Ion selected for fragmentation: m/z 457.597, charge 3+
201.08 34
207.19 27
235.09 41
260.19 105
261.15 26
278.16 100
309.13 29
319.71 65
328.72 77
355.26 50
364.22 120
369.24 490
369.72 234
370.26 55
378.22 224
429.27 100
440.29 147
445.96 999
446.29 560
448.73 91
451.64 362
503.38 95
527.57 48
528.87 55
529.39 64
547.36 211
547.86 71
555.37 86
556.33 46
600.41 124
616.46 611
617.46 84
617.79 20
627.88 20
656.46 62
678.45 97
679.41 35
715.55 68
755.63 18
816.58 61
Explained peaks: 260.19 y2 +LK, 503.38 y4 +NE, 616.46 y5 +I, 715.55 y6 +V, 816.58 y7 +T, 600.41 y10(2+) +RVQ, 555.37 b5, 278.16 b5(2+), 656.46 b6 +T, 328.72 b6(2+), 755.63 b7 +V, 378.22 b7(2+), 319.71 b6-18(2+), 369.24 b7-18(2+), 547.36 b10-18(2+), 451.64 precursor-18(3+), 617.46 y5+i
Peptide candidates: {"GNRVQTVINELK": "high"}
PTMs: none
Theoretical neutral mass: 1369.7678 Da
Intensity explained: 49%
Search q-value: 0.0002
Protein: Transcription termination/antitermination protein NusA (nusA, A0A1E7YJS0)
Measured neutral mass: 1369.769 Da

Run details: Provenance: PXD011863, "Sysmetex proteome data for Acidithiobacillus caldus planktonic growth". Biological source: Acidithiobacillus caldus. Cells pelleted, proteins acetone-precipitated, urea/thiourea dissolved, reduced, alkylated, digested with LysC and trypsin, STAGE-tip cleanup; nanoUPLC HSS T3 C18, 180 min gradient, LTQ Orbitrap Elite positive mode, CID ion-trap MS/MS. Sample conditions: material: planktonic cells. Protease for the digest: trypsin. The instrument in this experiment was LTQ Orbitrap Elite. Expect fragment mass errors of up to 0.5 m/z.